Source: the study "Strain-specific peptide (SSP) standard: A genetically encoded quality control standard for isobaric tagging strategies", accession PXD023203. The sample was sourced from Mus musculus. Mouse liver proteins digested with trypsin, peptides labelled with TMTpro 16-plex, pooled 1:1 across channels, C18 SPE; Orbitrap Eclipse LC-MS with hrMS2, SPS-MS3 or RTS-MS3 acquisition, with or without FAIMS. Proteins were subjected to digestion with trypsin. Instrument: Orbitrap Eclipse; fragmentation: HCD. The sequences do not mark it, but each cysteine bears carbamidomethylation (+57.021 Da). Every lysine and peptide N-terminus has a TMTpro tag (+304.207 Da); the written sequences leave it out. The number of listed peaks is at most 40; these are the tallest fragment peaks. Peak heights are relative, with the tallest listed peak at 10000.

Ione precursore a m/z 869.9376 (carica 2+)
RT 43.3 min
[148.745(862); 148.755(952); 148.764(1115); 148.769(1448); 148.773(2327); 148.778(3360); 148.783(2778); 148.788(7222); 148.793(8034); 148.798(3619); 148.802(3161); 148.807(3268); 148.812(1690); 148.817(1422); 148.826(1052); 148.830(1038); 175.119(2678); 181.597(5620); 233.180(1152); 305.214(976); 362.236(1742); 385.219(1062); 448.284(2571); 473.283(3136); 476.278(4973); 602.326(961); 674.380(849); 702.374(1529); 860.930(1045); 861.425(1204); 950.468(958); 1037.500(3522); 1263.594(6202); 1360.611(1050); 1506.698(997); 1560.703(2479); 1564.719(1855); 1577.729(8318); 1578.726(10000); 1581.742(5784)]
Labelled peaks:
1263.594 y11
476.278 b2
1037.500 y9
473.283 y4
175.119 y1
448.284 a2
362.236 b1
702.374 b4
861.425 parent-NH3(2+)
385.219 y3-NH3
1360.611 y12-NH3
860.930 parent-H2O(2+)
305.214 tag ion
602.326 y5
950.468 y8
674.380 a4
First choice: GNPESSFNEANLR
Reliability: high
Lower-ranked matches: none close
Elemental formula: C67[13C]7H116N20[15N]2O26 | Monoisotopic mass: 1737.8607 Da | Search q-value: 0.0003 | Neutral mass: 1737.861 Da